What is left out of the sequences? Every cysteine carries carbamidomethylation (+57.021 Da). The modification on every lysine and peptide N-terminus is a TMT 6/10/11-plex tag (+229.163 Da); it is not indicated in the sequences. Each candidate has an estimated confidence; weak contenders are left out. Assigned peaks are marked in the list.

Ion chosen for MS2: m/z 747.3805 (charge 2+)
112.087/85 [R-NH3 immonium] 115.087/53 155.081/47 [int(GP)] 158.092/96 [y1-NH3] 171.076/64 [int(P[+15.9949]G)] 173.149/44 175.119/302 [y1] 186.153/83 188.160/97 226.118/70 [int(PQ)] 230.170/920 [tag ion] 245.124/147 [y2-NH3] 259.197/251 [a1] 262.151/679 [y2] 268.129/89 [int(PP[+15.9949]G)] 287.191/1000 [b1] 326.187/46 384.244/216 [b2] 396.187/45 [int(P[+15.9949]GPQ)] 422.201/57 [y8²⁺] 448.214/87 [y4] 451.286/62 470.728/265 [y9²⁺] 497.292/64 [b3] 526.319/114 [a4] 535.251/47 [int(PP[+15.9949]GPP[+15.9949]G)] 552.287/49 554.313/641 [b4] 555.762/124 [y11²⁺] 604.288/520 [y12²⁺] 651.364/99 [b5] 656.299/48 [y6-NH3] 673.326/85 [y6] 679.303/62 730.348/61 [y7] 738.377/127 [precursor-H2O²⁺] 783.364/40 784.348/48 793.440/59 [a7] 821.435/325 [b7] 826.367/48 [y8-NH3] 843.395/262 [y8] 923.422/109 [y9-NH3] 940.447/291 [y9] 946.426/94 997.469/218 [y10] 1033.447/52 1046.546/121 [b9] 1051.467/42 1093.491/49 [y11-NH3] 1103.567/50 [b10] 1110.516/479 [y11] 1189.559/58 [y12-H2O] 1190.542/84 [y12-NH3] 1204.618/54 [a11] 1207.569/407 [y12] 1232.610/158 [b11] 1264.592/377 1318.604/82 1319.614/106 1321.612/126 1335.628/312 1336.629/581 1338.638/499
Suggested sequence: GPP[+15.9949]GPP[+15.9949]GPQGESR
Estimated confidence: good
Next best: none found
Elemental formula: C60[13C]4H101N18[15N]O22
From protein: Collagen alpha-1(XII) chain (Col12a1, Q60847)
Position in protein: 3000-3012
Precursor neutral mass: 1492.746 Da

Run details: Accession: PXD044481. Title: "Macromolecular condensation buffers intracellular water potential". Organism of origin: Mus musculus. Lysis in urea, Lys-C/trypsin digestion, TMT10plex labelling, pooled, basic pH reverse-phase fractionation into 18 fractions, nanoLC-MS/MS on Q Exactive Plus, data-dependent acquisition. Experimental condition: material: primary lung fibroblasts; tmt channels: control, hypoosmotic, hyperosmotic, low temperature, high temperature (duplicates) mixed in one run. The protease used was trypsin. Which fragmentation method? HCD.